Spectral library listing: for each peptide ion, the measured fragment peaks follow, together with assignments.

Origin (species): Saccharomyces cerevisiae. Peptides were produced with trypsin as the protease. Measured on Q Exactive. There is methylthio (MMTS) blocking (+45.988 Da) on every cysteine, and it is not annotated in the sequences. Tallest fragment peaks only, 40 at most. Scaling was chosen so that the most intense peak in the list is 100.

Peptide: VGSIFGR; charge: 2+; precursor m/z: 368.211
55.0548: 6
56.0500: 3
69.0702: 3
70.0656: 16
72.0812: 100 = V immonium
84.0810: 7
86.0967: 55 = L/I immonium
97.0648: 2
97.4777: 5
98.0600: 2
101.0597: 3
101.1071: 2
120.0807: 8 = F immonium
129.1018: 14 = a2
130.0864: 2
136.0751: 7
147.1122: 7
155.1173: 5
157.0965: 14 = b2
173.1278: 5 = int SI-28
175.1186: 13 = y1
183.1117: 2 = int SI-18
190.0520: 2
201.1225: 41 = int SI
201.1402: 2
215.1387: 2
226.1178: 2 = b3-18
226.1538: 2
232.1396: 3 = y2
240.1331: 2
244.1283: 4 = b3
244.1644: 35
327.0768: 45
362.1814: 5 = y3-17
379.2072: 23 = y3
427.2011: 2
492.2921: 7 = y4
579.3217: 16 = y5
618.3356: 6 = y6-18
636.3429: 35 = y6
Confidence: confident, 99%

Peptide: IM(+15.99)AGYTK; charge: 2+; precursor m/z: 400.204
60.0449: 4
69.0702: 5
70.0655: 19
72.0812: 10
74.0605: 6 = T immonium
84.0446: 7
84.0810: 25 = K-17 immonium
86.0966: 100 = L/I immonium
88.0394: 3
101.0708: 4
102.0550: 2
110.0711: 7
120.0807: 3
129.1018: 19 = y1-18
130.0857: 8 = y1-17
136.0752: 27 = Y immonium
141.1014: 2
147.1121: 12 = y1
155.0807: 4
158.0919: 4
175.1183: 16
180.1012: 27
195.1481: 5
197.1276: 5 = b2-64
199.1796: 6
226.1172: 4
244.1648: 2
248.1599: 8 = y2
249.1591: 4
254.1478: 3
287.1707: 2
349.1808: 2
368.2050: 6 = precursor-64^2
460.2120: 3
468.2459: 3 = y4
524.2121: 4
539.2803: 18 = y5
576.2703: 6
622.3162: 9 = y6-64
686.3165: 7 = y6
Confidence: confident, 99%

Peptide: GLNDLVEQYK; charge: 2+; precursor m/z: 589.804
84.0812: 17 = K-17 immonium
86.0967: 100 = L/I immonium
87.0553: 11 = N immonium
101.0707: 8 = Q immonium
102.0548: 9 = E immonium
110.0710: 15
120.0806: 30
129.1020: 28 = y1-18
130.0858: 13 = y1-17
136.0753: 31 = Y immonium
143.1174: 36 = a2
147.1124: 16 = y1
171.1124: 13 = b2
175.1185: 31
187.1429: 14
199.1793: 11
201.1226: 9
215.1385: 19
230.0759: 9
243.1333: 24
262.1499: 63
297.1540: 11
325.1500: 11
343.1582: 8 = int LND
363.1635: 9
567.2708: 12 = y4
571.2778: 23
572.2617: 26
658.3418: 8
659.3483: 9
666.3438: 23 = y5
668.3402: 12
779.4186: 9 = y6
821.4057: 9
822.4123: 17
838.4457: 9
894.4458: 9 = y7
935.4918: 12
1008.4869: 8 = y8
1065.5356: 8
Confidence: confident, 99%